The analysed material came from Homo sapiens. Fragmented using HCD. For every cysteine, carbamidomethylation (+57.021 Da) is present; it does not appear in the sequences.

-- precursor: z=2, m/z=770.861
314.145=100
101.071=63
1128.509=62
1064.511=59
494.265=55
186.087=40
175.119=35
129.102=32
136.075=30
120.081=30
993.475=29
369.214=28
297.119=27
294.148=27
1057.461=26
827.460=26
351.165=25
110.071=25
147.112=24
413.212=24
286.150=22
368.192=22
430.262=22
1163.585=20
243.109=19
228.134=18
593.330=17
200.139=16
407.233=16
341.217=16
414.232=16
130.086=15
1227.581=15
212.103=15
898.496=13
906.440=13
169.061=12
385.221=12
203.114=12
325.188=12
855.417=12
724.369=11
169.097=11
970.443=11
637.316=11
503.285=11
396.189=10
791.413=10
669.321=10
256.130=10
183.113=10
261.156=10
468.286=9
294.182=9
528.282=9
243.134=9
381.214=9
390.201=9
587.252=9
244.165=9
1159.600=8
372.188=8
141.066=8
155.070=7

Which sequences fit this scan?
1. ANQVASDMMVSLM(ox)K, 99%

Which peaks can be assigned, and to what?
101.071 imm Q; 129.102 y(1)-H2O; 130.086 y(1)-NH3; 147.112 y(1); 169.061 b(2)-NH3; 186.087 b(2); 200.139 internal QV-CO; 228.134 internal QV; 243.109 internal NQ; 286.150 a(3); 294.148 y(2); 297.119 b(3)-NH3; 314.145 b(3); 385.221 a(4); 390.201 y(3)-NH3; 396.189 b(4)-NH3; 407.233 y(3); 413.212 b(4); 430.262 y(4)-CH4SO; 494.265 y(4); 593.330 y(5); 669.321 y(12)-H2O^2+; 724.369 y(6); 791.413 y(7)-CH4SO; 855.417 y(7); 906.440 y(8)-CH4SO; 970.443 y(8); 993.475 y(9)-CH4SO; 1057.461 y(9); 1064.511 y(10)-CH4SO; 1128.509 y(10); 1163.585 y(11)-CH4SO; 1227.581 y(11)